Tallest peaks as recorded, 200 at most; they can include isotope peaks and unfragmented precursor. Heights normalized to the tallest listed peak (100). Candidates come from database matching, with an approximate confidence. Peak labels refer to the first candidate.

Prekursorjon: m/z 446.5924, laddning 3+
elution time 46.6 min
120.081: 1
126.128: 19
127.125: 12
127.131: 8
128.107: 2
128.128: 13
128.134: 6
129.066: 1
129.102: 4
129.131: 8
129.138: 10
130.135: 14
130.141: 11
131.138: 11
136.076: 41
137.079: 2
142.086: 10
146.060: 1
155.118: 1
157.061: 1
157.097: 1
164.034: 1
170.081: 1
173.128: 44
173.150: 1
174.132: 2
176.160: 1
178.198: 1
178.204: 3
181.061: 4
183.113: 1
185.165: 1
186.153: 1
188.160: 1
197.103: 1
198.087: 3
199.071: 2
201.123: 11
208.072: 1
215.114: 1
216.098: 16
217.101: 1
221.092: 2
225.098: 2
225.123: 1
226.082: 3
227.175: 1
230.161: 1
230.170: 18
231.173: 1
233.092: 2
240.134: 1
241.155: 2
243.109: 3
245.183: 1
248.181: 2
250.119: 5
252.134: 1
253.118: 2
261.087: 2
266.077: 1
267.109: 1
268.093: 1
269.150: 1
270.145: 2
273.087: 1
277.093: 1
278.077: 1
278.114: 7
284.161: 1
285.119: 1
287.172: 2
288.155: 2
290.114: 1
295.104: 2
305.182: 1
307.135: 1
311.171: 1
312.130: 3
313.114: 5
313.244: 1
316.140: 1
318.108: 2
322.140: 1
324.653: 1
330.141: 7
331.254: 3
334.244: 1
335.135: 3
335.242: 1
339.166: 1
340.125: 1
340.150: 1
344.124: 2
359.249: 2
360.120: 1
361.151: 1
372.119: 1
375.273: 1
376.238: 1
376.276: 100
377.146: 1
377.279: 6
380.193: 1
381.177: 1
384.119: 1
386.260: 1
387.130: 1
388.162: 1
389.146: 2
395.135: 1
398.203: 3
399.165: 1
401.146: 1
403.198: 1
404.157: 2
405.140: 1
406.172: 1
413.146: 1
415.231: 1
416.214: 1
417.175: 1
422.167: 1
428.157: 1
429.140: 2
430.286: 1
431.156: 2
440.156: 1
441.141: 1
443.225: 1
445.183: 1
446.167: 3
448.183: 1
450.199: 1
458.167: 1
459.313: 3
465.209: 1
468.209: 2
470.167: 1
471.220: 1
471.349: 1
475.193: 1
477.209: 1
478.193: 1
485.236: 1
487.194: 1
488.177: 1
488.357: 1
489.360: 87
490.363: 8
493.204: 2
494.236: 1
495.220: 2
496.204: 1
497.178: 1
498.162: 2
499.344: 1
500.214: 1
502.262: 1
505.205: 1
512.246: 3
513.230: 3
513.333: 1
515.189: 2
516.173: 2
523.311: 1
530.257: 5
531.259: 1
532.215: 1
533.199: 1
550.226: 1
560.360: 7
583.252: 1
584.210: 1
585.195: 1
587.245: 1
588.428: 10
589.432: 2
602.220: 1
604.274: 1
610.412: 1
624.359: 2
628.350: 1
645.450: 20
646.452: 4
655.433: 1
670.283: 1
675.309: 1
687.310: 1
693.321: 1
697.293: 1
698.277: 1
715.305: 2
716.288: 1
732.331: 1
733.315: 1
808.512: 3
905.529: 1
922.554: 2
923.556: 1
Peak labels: 376.276 y(1) | 489.360 y(2) | 245.183 y(2)^2 | 588.428 y(3) | 645.450 y(4) | 808.512 y(5) | 922.554 y(6) | 201.123 b(2) | 288.155 b(3) | 416.214 b(4) | 530.257 b(5) | 693.321 b(6) | 359.249 y(1)-NH3 | 471.349 y(2)-H2O | 905.529 y(6)-NH3 | 183.113 b(2)-H2O | 270.145 b(3)-H2O | 398.203 b(4)-H2O | 512.246 b(5)-H2O | 513.230 b(5)-NH3 | 675.309 b(6)-H2O | 732.331 b(7)-H2O | 733.315 b(7)-NH3 | 173.128 a(2) | 502.262 a(5) | 129.102 internal-GV-CO | 157.097 internal-GV | 198.087 internal-SQ-H2O | 215.114 internal-QN-CO | 216.098 internal-SQ | 221.092 internal-YG | 243.109 internal-QN | 250.119 internal-NY-CO | 278.114 internal-NY | 312.130 internal-SQN-H2O | 330.141 internal-SQN | 335.135 internal-NYG | 406.172 internal-QNY | 443.225 internal-LSQN | 493.204 internal-SQNY | 136.076 imm Y | 230.170 tag ion | 126.128 tag reporter | 127.125 tag reporter | 127.131 tag reporter | 128.128 tag reporter | 128.134 tag reporter | 129.131 tag reporter | 129.138 tag reporter | 130.135 tag reporter | 130.141 tag reporter | 131.138 tag reporter | 137.079 imm Y+i | 174.132 a(2)+i | 217.101 internal-SQ+i | 231.173 tag ion+i | 377.279 y(1)+i | 490.363 y(2)+i | 531.259 b(5)+i | 589.432 y(3)+i | 646.452 y(4)+i | 923.556 y(6)+i
Interpretation: SLSQNYGVLK(tmt) (confidence 99%)
Modified residues: a TMT 6/10/11-plex tag on K10
Molecular formula: C57[13C]4H101N14[15N]O18
Monoisotopic mass: 1336.7554 Da
Precursor mass error: +0.0 ppm
Backbone bonds with an ion: 8 of 9
Residues the ladder does not order: S1-L2

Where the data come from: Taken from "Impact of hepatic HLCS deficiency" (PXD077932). The specimen is from Mus musculus. Sample conditions: run type: fraction series; material: liver; genotype: Hlcs floxed; time: 24 h fasted; tmt mix: eGFP-injected control and iCre-injected Hlcs liver knockout; fraction: 14. For digestion, trypsin was used. The fragmentation method was HCD, and the measurements were made on Orbitrap Fusion Lumos.